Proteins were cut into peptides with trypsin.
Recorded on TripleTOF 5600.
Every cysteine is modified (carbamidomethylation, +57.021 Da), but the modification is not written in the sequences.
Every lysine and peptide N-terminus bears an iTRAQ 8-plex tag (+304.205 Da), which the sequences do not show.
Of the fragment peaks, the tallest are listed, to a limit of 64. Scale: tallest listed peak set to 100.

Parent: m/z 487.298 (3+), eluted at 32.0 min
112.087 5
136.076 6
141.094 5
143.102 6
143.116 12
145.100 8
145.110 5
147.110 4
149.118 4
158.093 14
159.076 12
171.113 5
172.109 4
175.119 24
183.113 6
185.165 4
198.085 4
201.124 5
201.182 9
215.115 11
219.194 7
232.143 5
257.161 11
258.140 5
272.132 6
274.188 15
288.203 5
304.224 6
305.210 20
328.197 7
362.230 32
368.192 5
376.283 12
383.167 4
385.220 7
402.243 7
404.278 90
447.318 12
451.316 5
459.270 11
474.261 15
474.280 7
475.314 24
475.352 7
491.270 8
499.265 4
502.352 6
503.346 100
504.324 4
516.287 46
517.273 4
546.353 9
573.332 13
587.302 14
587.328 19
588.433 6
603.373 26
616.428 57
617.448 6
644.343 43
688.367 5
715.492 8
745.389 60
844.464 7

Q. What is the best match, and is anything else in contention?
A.
#1 VVLVTGAGGGLGR, 99%

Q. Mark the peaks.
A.
- b2, 503.346
- b1, 404.278
- y9, 745.389
- b3, 616.428
- y6, 516.287
- y8, 644.343
- y1, 175.119
- whole tag, 305.210
- y7, 587.328
- y1-NH3, 158.093
- internal-GL-CO, 143.116
- internal-TG, 159.076
- a1, 376.283
- y2-NH3, 215.115
- y5, 459.270
- b4, 715.492
- y4, 402.243
- y10, 844.464
- a2, 475.352
- y3-NH3, 328.197
- y4-NH3, 385.220
- a3, 588.433
- internal-GL, 171.113
- y2, 232.143
- R-NH3 immonium, 112.087
- y6-NH3, 499.265

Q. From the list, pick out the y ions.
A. y1, y2, y4, y5, y6, y7, y8, y9 and y10.

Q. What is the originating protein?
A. Ketoreductase domain-containing protein (HSD17B4, A0ABI7YHU8), residues 11 to 23.

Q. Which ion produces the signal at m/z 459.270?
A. The peak at m/z 459.270 is the ion y5, which here means the last 5 residues (GGLGR), charge 1+.